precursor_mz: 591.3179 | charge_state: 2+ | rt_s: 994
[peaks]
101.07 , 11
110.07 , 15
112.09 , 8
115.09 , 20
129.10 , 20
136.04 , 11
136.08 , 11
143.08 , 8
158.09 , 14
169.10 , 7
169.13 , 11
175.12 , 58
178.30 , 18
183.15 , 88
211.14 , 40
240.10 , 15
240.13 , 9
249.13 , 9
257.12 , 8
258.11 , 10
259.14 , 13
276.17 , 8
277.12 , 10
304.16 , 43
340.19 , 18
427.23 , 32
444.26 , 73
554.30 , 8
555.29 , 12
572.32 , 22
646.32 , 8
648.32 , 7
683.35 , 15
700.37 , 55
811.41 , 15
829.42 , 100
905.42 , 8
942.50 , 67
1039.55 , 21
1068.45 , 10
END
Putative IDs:
- AAPLEQQPATR (99%)
Modified residues: none | Molecular formula: C50H84N16O17 | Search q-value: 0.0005 | Precursor neutral mass: 1180.621 Da | Order not fixed by the main ion series: P8-A9
Identified fragments: y1 175.12, y2 276.17, y4 444.26, y5 572.32, y6 700.37, y7 829.42, y8 942.50, y9 1039.55, b2 143.08, b3 240.13, y1-17 158.09, y2-17 259.14, y4-17 427.23, y5-18 554.30, y5-17 555.29, y6-17 683.35, y7-18 811.41, a2 115.09, internal AP 169.10, internal PL-28 183.15, internal PL 211.14, internal EQ-18 240.10, internal QQ 257.12, internal EQ 258.11, internal PLE 340.19, immonium Q 101.07, immonium R-17 112.09

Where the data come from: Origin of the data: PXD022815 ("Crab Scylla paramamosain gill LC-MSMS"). The material is from Scylla paramamosain. Proteolysis: trypsin. Fragmentation: HCD; instrument: Orbitrap Fusion Lumos.